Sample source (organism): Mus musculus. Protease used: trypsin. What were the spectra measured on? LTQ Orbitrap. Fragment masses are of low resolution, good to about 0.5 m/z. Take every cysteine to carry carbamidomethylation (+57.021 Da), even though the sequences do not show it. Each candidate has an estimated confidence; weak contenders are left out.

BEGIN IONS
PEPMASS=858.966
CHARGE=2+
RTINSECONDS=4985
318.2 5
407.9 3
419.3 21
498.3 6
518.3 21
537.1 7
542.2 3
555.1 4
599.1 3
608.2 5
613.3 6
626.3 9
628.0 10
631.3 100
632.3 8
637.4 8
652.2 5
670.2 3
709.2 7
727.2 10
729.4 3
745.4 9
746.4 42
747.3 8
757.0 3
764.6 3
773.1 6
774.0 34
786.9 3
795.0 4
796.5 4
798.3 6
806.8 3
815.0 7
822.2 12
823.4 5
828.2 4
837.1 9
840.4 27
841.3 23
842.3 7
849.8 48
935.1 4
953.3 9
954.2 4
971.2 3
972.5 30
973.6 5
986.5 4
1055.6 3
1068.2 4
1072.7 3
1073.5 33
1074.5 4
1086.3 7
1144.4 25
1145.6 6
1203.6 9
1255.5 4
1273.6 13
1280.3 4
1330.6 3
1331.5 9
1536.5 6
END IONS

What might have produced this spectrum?
GIGTDEATIIDIVTHR[+6.0201]
Estimated probability: 99%
Runners-up: -

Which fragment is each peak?
m/z 318.2: y2
m/z 419.3: y3
m/z 518.3: y4
m/z 555.1: b6-H2O
m/z 613.3: y5-H2O
m/z 626.3: b7-H2O
m/z 631.3: y5
m/z 632.3: y5 isotope
m/z 637.4: y11++
m/z 727.2: b8-H2O
m/z 729.4: y6-NH3
m/z 745.4: b8 or y13++
m/z 746.4: y6
m/z 747.3: y6 isotope
m/z 774.0: y14++
m/z 840.4: b9-H2O
m/z 849.8: precursor-H2O++
m/z 953.3: b10-H2O
m/z 954.2: b10-H2O isotope
m/z 972.5: y8
m/z 973.6: y8 isotope
m/z 1055.6: y9-H2O
m/z 1073.5: y9
m/z 1074.5: y9 isotope
m/z 1144.4: y10
m/z 1145.6: y10 isotope
m/z 1273.6: y11
m/z 1536.5: b15

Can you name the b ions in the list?
b15.

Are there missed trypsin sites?
The peptide contains none.

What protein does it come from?
Annexin A6 (Anxa6, P14824), residues 378 to 393; it is shared, with other genes numbering 1.

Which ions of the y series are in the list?
y2, y3, y4, y5, y6, y8, y9, y10, y11 and y14.